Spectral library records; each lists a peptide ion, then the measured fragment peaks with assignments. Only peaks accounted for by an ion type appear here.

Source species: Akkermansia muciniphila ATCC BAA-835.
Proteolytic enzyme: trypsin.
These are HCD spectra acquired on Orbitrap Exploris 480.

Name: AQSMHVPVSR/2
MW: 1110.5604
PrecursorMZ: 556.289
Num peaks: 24
110.071 20 imm(H)
175.119 10 y1+
183.076 12 b2-NH3+
200.103 22 b2+
237.134 6 internal HV
262.151 5 y2+
269.128 9 b3-H2O+
287.135 19 b3+
347.703 15 y6++
356.139 9 internal SMH
413.225 5 y7++
441.244 6 y4-NH3+
455.205 7 internal SMHV
456.740 22 y8++
458.272 100 y4+
511.766 6 y9-H2O++
512.260 11 y9-NH3++
520.771 4 y9++
547.284 8 parent-H2O++
626.306 9 a6+
654.299 16 b6+
694.399 53 y6+
825.439 16 y7+
912.472 61 y8+
Probability: 99%